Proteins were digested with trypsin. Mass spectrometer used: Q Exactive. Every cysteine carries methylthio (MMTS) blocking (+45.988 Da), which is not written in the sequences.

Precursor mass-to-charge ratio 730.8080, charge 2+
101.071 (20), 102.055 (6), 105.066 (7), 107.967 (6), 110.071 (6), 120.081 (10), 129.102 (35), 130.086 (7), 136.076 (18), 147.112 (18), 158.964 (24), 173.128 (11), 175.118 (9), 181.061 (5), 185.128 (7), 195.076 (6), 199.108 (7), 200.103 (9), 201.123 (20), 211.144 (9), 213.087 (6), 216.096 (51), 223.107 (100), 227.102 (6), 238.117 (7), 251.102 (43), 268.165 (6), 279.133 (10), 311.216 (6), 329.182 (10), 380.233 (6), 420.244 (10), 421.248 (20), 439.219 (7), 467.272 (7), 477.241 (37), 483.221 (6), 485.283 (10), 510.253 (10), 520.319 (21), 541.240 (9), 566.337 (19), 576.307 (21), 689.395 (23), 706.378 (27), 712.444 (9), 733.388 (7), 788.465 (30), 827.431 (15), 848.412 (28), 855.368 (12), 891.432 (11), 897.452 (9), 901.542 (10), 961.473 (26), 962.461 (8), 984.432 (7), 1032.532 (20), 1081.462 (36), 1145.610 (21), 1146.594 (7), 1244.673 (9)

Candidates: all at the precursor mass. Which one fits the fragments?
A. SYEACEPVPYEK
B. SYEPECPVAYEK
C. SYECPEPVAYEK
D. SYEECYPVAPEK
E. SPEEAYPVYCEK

It is B, SYEPECPVAYEK.

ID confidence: confident, 99%
Assigned peaks: 147.112 y1; 439.219 y3; 510.253 y4; 706.378 y6; 855.368 y7; 984.432 y8; 1081.462 y9; 541.240 y9^2; 251.102 b2; 129.102 y1-H2O; 130.086 y1-NH3; 223.107 a2; 268.165 PVA internal; 102.055 imm(E); 136.076 imm(Y)